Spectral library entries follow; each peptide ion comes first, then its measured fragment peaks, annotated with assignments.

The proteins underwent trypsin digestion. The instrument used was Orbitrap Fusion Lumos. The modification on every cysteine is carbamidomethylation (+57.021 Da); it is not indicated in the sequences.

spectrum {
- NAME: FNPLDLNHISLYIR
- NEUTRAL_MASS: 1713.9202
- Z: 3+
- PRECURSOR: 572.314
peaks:
1. (1567.8502 : 29) y13
2. (1533.8062 : 70)
3. (1516.7865 : 17)
4. (1453.8146 : 999) y12
5. (1436.7910 : 240) y12-NH3
6. (1418.7822 : 20)
7. (1366.7423 : 67)
8. (1356.7632 : 426) y11
9. (1339.7372 : 106) y11-NH3
10. (1321.7155 : 18)
11. (1253.6639 : 21)
12. (1243.6769 : 652) y10
13. (1226.6523 : 156) y10-NH3
14. (1209.6261 : 17)
15. (1166.6198 : 30)
16. (1138.6265 : 26)
17. (1128.6503 : 222) y9
18. (1111.6196 : 78) y9-NH3
19. (1093.6130 : 22)
20. (1015.5694 : 432) y8
21. (998.5391 : 68) y8-NH3
22. (981.5107 : 60)
23. (963.5018 : 18)
24. (942.5779 : 23)
25. (901.5245 : 546) y7
26. (890.4736 : 31)
27. (803.4396 : 44)
28. (775.4380 : 26)
29. (774.4487 : 16)
30. (770.3568 : 34)
31. (764.4678 : 430) y6
32. (729.3788 : 34)
33. (718.4038 : 21) y12-H2O^2+
34. (706.3887 : 24)
35. (690.3569 : 264) int PLDLNH
36. (673.3322 : 38)
37. (662.3605 : 99)
38. (651.3811 : 711) y5
39. (593.3035 : 51)
40. (565.3251 : 19)
41. (564.3505 : 66) y4
42. (553.2975 : 52) int PLDLN
43. (536.2702 : 36)
44. (480.2188 : 32) int DLNH
45. (452.2255 : 18) int NHIS
46. (440.2140 : 18) int NPLD
47. (439.2548 : 35) int PLDL
48. (434.2401 : 18) y3-NH3
49. (411.2602 : 33)
50. (405.1548 : 18)
51. (326.1713 : 209) int PLD
52. (288.2032 : 24) y2
53. (271.1765 : 19) y2-NH3
54. (262.1185 : 161) b2
55. (245.0919 : 148) b2-NH3
56. (234.1236 : 55) a2
57. (229.1182 : 20) int LD
58. (228.0652 : 26)
59. (217.0969 : 243)
60. (211.1441 : 54) int PL
61. (201.1233 : 36) int IS
62. (183.1489 : 138) int PL-CO
63. (175.1189 : 70) y1
64. (175.0866 : 37)
}
Certainty: 0.99

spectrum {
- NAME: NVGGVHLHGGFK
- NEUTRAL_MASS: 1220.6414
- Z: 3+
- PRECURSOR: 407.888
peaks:
1. (1117.5876 : 211)
2. (1008.5359 : 208) y10
3. (834.4321 : 61)
4. (795.4222 : 431) y7
5. (716.4006 : 242)
6. (678.3201 : 68)
7. (672.3540 : 328)
8. (659.3743 : 66)
9. (658.3621 : 242) y6
10. (654.3441 : 138)
11. (636.3334 : 60)
12. (631.3370 : 104)
13. (614.3118 : 105)
14. (613.3284 : 65)
15. (601.3287 : 80)
16. (573.3150 : 61)
17. (549.2755 : 107)
18. (545.2837 : 456) y5
19. (543.3151 : 77)
20. (525.3023 : 145)
21. (521.2814 : 215)
22. (504.2571 : 81)
23. (464.2608 : 75)
24. (460.2326 : 63)
25. (436.2650 : 66)
26. (436.1936 : 411)
27. (427.1820 : 63)
28. (414.2711 : 954)
29. (399.1796 : 76) int HGGF
30. (377.1577 : 999)
31. (373.2559 : 69)
32. (339.1412 : 821)
33. (338.1347 : 119)
34. (323.1816 : 77)
35. (322.1880 : 65)
36. (321.1306 : 129)
37. (317.2187 : 154)
38. (294.1817 : 150) y2
39. (280.1046 : 136)
40. (268.1659 : 233)
41. (262.0936 : 125)
42. (260.1967 : 88)
43. (259.0927 : 93)
44. (251.1504 : 81)
45. (246.1812 : 249)
46. (240.1708 : 81)
47. (233.1649 : 199)
48. (225.0982 : 697)
49. (214.1188 : 60) b2
50. (207.1134 : 91)
51. (195.0770 : 73)
52. (186.1236 : 454) a2
53. (175.1192 : 179)
54. (169.0974 : 566)
55. (157.1337 : 175)
56. (155.0815 : 61)
57. (147.1129 : 541) y1
58. (143.1183 : 100)
59. (141.1026 : 196)
60. (136.0757 : 63)
61. (130.0866 : 250) y1-NH3
62. (129.1023 : 434) y1-H2O
63. (127.0866 : 66)
64. (120.0808 : 188) F immonium
}
Certainty: 0.99

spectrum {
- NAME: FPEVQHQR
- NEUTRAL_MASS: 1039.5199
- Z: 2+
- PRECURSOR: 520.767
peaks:
1. (1022.4958 : 37)
2. (912.5072 : 20)
3. (893.4575 : 967) y7
4. (876.4232 : 81)
5. (857.4366 : 74)
6. (833.0637 : 14)
7. (796.4061 : 465) y6
8. (779.3824 : 37) y6-NH3
9. (778.3937 : 94) y6-H2O
10. (740.3685 : 999)
11. (723.3434 : 35)
12. (667.3640 : 377) y5
13. (650.3391 : 28) y5-NH3
14. (643.3154 : 435)
15. (626.3240 : 26)
16. (625.3306 : 50)
17. (601.1120 : 43)
18. (597.1163 : 58)
19. (591.2858 : 17) int PEVQH
20. (584.2693 : 15) b5-NH3
21. (568.2953 : 207) y4
22. (551.2695 : 24) y4-NH3
23. (546.2629 : 40)
24. (523.2926 : 15)
25. (509.2840 : 19)
26. (504.2812 : 22)
27. (503.2619 : 18)
28. (502.2744 : 28)
29. (489.2690 : 29)
30. (476.2565 : 22)
31. (462.2668 : 35)
32. (454.2310 : 15) int PEVQ
33. (440.2369 : 121) y3
34. (431.2377 : 61)
35. (423.2103 : 16) y3-NH3
36. (375.2026 : 30)
37. (374.1712 : 42) b3
38. (371.1895 : 15)
39. (337.1125 : 18)
40. (326.1719 : 44) int PEV
41. (314.0996 : 18)
42. (303.1776 : 52) y2
43. (300.0621 : 30)
44. (276.1353 : 15) y4-NH3^2+
45. (272.1702 : 18)
46. (262.1188 : 61)
47. (260.1970 : 38)
48. (254.1502 : 15)
49. (245.1284 : 53) b2
50. (244.1652 : 29)
51. (234.1235 : 29)
52. (227.1027 : 122) int PE
53. (217.1337 : 61) a2
54. (199.1075 : 67) int PE-CO
55. (187.0712 : 62)
56. (175.1189 : 89) y1
57. (167.0555 : 19)
58. (147.1125 : 44)
59. (136.0757 : 16)
60. (130.0862 : 15)
61. (129.1022 : 46)
62. (120.0804 : 108) F immonium
63. (110.0712 : 15) H immonium
64. (101.0693 : 14)
}
Certainty: 0.99